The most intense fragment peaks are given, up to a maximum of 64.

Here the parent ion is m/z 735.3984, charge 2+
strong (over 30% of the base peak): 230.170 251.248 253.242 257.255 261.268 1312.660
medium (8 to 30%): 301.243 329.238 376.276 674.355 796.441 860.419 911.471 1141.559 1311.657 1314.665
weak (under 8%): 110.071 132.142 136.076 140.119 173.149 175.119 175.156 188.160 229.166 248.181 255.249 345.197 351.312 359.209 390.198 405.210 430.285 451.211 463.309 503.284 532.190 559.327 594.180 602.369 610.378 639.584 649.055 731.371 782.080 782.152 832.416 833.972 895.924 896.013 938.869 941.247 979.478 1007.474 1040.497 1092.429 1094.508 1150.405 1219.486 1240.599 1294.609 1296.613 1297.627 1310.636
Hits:
1. [TMT6plex]-VTEDGEFSK[TMT6plex], 0.99
Bond coverage: 8 of 8
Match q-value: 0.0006
Protein match: long-chain-fatty-acid--CoA ligase (MGAL_10B058556, A0A8B6EWM2)
Measured neutral mass: 1468.782 Da
Stretches of unproven order: none
Fragment annotation:
230.170  tag ion
1141.559  y8
796.441  y5
674.355  b4
329.238  b1
301.243  a1
376.276  y1
911.471  y6
860.419  b6
610.378  y3
463.309  y2
1007.474  b7
559.327  b3
430.285  b2
1094.508  b8
731.371  b5
1040.497  y7

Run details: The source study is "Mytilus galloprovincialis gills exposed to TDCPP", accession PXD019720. Source species: Mytilus galloprovincialis. Recorded for this sample: run type: fraction series; material: gills; mixed conditions: control, solvent control (acetone) and TDCPP 10 µg/L at 7 and 28 days; extract: high pH reversed-phase peptide fraction; fraction: fraction 3. Peptides were produced with trypsin as the protease. Spectra from LTQ Orbitrap Elite.